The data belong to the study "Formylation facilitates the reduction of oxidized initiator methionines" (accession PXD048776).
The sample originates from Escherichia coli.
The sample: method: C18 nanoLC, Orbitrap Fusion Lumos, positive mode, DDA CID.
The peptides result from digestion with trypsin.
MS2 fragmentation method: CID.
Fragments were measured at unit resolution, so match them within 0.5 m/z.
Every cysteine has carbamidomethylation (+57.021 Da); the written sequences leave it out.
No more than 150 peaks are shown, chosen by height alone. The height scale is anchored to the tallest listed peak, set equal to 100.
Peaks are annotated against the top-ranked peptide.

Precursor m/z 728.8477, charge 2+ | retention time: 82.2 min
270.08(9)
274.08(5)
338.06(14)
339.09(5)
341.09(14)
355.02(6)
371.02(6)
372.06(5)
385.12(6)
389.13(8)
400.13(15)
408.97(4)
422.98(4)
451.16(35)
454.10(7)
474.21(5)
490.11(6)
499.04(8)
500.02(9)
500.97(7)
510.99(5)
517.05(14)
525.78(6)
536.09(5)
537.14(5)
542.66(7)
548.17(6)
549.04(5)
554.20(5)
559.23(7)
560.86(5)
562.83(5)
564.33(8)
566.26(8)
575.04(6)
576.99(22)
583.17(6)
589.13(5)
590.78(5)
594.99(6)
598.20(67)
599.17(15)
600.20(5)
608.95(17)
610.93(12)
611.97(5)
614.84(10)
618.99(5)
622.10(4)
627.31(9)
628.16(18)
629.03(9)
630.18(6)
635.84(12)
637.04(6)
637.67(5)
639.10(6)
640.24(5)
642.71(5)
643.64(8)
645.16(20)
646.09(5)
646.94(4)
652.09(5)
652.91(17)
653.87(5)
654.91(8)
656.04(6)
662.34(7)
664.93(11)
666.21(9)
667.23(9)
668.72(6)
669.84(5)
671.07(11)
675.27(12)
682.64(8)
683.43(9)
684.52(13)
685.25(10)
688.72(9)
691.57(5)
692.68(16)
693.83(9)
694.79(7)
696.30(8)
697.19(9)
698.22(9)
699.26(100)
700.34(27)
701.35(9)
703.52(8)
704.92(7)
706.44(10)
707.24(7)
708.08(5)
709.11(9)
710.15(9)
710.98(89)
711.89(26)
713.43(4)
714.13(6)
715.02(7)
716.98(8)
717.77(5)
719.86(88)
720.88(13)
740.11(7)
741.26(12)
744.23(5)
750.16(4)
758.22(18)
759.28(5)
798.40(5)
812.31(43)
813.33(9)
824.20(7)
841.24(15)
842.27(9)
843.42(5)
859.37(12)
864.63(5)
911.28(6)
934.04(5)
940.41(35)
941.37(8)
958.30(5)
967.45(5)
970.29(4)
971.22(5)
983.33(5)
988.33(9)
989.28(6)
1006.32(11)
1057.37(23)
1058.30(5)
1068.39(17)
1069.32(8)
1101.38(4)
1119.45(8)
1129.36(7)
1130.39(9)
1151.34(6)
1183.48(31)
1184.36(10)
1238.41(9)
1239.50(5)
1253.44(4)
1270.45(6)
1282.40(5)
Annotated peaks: 274.08 (b2) | 338.06 (y2) | 371.02 (b3-H2O) | 389.13 (b3) | 451.16 (y3) | 499.04 (b4-H2O) | 500.02 (b4-NH3) | 517.05 (b4) | 598.20 (y4) | 599.17 (y4 isotope) | 628.16 (b5-NH3) | 629.03 (b5-NH3 isotope) | 635.84 (y10 2+) | 645.16 (b5) | 646.09 (b5 isotope) | 699.26 (y5) | 700.34 (y5 isotope) | 719.86 (prec-H2O 2+) | 741.26 (b6-NH3) | 758.22 (b6) | 759.28 (b6 isotope) | 812.31 (y6) | 813.33 (y6 isotope) | 841.24 (b7-H2O) | 859.37 (b7) | 940.41 (y7) | 941.37 (y7 isotope) | 988.33 (b8-H2O) | 1006.32 (b8) | 1068.39 (y8) | 1069.32 (y8 isotope) | 1101.38 (b9-H2O) | 1119.45 (b9) | 1183.48 (y9) | 1184.36 (y9 isotope) | 1270.45 (y10) | 1282.40 (b10)
Best candidate: WSDQQLTFLM(diox)R
Estimated confidence: 0.90
Alternatives: -
Elemental formula: C64H97N17O20S; Error: -0.6 ppm; Bonds covered: 10 of 10; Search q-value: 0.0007; Protein: Aminopeptidase N (pepN, P04825); Residues: 546-556; Organism: Escherichia coli